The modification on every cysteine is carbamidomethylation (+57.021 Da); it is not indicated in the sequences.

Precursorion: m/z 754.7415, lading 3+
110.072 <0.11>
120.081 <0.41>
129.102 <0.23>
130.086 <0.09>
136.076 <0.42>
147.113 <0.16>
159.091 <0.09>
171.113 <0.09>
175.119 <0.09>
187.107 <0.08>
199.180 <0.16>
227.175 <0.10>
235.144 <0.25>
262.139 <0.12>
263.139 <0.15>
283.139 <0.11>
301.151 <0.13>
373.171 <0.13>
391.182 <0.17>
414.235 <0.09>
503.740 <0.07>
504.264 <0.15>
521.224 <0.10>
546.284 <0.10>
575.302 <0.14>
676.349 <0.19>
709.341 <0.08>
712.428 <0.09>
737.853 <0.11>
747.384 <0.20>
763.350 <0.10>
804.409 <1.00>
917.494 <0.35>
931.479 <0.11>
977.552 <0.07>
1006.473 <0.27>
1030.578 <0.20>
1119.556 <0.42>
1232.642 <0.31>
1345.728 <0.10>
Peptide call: VYEEIEKDLILLGATAIEDK
P(correct): 99%
Modifications: none | Molecular formula: C102H168N22O35 | Species: Mus musculus | Order not shown by the fragments: V1-Y2, I5-E6, K7-D8
Peak annotations:
129.102: y(1)-H2O
130.086: y(1)-NH3
136.076: imm. Y
147.113: y(1)
171.113: int. LG
199.180: int. LI-CO
227.175: int. LI
235.144: a(2)
262.139: y(2)
263.139: b(2)
301.151: int. GATA
373.171: y(3)-H2O
391.182: y(3)
503.740: b(8)^2
504.264: y(4)
521.224: b(4)
575.302: y(5)
676.349: y(6)
747.384: y(7)
763.350: b(6)
804.409: y(8)
917.494: y(9)
1006.473: b(8)
1030.578: y(10)
1119.556: b(9)
1232.642: b(10)
1345.728: b(11)

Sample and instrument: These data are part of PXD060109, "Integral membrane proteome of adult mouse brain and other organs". The specimen is from Mus musculus. The sample: genotype: wild type; material: intestine; extract: integral membrane fraction (carbonate-extracted); time: adult. Peptides were produced with trypsin as the protease.